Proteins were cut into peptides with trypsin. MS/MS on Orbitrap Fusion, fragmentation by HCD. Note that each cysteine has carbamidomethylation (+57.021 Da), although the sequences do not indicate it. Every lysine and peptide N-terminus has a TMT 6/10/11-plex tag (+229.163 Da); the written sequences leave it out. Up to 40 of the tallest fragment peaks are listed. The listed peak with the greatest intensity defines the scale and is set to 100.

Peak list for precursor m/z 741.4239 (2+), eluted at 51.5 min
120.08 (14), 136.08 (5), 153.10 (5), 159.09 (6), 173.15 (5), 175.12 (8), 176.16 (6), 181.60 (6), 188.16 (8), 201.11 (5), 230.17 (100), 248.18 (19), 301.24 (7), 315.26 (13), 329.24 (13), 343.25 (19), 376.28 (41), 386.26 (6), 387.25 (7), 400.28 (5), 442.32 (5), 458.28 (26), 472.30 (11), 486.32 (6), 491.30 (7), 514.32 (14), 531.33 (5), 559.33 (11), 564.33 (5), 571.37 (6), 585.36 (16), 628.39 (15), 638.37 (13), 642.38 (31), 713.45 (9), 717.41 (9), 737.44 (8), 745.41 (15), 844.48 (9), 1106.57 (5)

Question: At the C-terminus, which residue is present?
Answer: K (lysine).

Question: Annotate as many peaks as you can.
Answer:
| m/z | ion |
|---|---|
| 376.28 | y1 +K |
| 491.30 | y2 +D |
| 638.37 | y3 +F |
| 737.44 | y4 +V |
| 343.25 | b1 +L |
| 458.28 | b2 +D |
| 559.33 | b3 +T |
| 745.41 | b4 +W |
| 844.48 | b5 +V |
| 1106.57 | b7 +FD |
| 315.26 | a1 |
| 531.33 | a3 |
| 717.41 | a4 |
| 120.08 | imm(F) |
| 159.09 | imm(W) |
| 230.17 | tag ion |

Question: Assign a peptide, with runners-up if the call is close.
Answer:
1. LDTWVFDK (confident)

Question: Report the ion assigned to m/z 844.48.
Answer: That's b5 at m/z 844.48, in other words the first 5 residues (LDTWV), charge 1+.

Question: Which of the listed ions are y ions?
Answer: y1, y2, y3 and y4.